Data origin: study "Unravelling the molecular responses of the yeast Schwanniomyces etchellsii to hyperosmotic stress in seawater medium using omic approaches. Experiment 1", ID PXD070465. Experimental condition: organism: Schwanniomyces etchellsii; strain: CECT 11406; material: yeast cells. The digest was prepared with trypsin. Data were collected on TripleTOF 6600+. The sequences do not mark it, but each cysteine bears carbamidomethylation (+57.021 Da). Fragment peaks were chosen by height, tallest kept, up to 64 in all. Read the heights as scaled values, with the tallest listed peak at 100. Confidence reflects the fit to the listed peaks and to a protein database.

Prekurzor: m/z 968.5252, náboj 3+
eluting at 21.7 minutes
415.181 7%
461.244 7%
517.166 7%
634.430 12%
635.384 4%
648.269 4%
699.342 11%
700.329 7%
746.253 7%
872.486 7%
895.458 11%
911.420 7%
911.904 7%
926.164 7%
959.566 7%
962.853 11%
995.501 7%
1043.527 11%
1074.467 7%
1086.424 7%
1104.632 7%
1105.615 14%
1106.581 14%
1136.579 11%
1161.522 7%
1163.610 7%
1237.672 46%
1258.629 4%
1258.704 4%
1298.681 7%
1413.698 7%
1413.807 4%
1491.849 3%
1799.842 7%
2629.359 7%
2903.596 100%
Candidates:
* GNNVIRPYTPVSDVDQKGTIDFVIKK	tentative, 60%
Peak assignments:
634.43 → y5
962.85 → prec-NH3^3
1298.68 → b12
1413.70 → b13
2629.36 → b24
1258.63 → b23^2